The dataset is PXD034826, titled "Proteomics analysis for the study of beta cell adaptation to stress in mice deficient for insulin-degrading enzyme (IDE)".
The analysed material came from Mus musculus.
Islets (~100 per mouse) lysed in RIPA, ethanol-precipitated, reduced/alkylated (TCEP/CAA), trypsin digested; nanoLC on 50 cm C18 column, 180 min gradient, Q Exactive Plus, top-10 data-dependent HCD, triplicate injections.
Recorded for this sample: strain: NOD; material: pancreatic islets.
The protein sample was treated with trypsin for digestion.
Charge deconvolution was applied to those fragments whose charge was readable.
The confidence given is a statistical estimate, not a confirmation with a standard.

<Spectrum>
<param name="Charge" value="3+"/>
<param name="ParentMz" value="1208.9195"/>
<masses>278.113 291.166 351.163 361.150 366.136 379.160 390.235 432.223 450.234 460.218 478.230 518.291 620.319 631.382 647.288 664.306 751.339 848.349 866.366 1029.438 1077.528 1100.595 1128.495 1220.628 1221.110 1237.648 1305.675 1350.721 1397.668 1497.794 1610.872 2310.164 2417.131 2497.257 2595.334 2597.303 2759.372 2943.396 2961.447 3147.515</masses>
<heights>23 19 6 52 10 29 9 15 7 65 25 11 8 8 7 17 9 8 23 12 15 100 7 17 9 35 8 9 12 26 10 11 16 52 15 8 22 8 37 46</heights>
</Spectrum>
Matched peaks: 278.11 = b2, 291.17 = y3, 351.16 = a3, 361.15 = b3-H2O, 379.16 = b3, 390.24 = y4, 450.23 = a4, 460.22 = b4-H2O, 478.23 = b4, 518.29 = y5, 631.38 = y6, 664.31 = b5, 751.34 = b6, 848.35 = b7-H2O, 866.37 = b7, 1029.44 = b8, 1100.60 = y11, 1128.50 = b9, 1220.63 = y23++, 1237.65 = y12, 1350.72 = y13, 1497.79 = y14, 1610.87 = y15, 2497.26 = y24, 2759.37 = y26, 2943.40 = y28-H2O, 2961.45 = y28, 3147.52 = y29
Call: [Carbamidomethyl]-YGTVWSDYVGGTQGDLEEIFLHPGESVIQVSGK (prob. 75%)